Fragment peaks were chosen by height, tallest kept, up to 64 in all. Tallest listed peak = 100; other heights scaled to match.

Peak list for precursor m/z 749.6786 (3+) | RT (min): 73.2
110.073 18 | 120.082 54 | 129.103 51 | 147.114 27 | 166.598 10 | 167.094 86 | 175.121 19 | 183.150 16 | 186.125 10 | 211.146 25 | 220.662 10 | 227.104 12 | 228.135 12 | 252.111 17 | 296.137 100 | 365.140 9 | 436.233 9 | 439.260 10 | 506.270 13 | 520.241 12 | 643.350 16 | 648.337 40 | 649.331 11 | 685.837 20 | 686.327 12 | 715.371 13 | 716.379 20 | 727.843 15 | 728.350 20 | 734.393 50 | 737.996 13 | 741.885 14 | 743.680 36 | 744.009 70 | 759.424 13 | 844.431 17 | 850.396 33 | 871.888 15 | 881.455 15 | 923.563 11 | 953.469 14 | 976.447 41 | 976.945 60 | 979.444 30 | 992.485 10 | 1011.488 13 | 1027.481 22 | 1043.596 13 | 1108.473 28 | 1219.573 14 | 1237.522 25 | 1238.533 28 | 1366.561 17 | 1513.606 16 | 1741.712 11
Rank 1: H(cam)TPLVEFEEEESDKRESE [uncertain, 60%] / (cam)-HTPLVEFEEEESDKRESE [outside chance, 10%]
Assignments for the first candidate: y(4) = 520.241, y(5) = 648.337, y(7) = 850.396, y(8) = 979.444, y(9) = 1108.473, y(10) = 1237.522, y(11) = 1366.561, y(12) = 1513.606, y(14) = 1741.712, y(16)(2+) = 976.447, b(2) = 296.137, b(4) = 506.270, b(6) = 734.393, b(7) = 881.455, y(4)-NH3(2+) = 252.111, b(6)-H2O = 716.379, b(8)-H2O = 992.485, a(1) = 167.094, precursor-H2O(3+) = 743.680, precursor-NH3(3+) = 744.009, int PL-CO = 183.150, int PL = 211.146, int PLVE = 439.260, int PLVEFE = 715.371, immonium H = 110.073, immonium F = 120.082, y(16)(2+)+i = 976.945, y(10)+i = 1238.533

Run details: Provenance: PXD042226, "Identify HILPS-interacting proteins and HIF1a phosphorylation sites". The biological source of the sample is Homo sapiens. Recorded for this sample: material: RNA pull-down eluate; treatment: bait: biotinylated sense HILPS RNA. Enzyme used for proteolysis: trypsin. Fragment spectra were generated by HCD and measured on Q Exactive.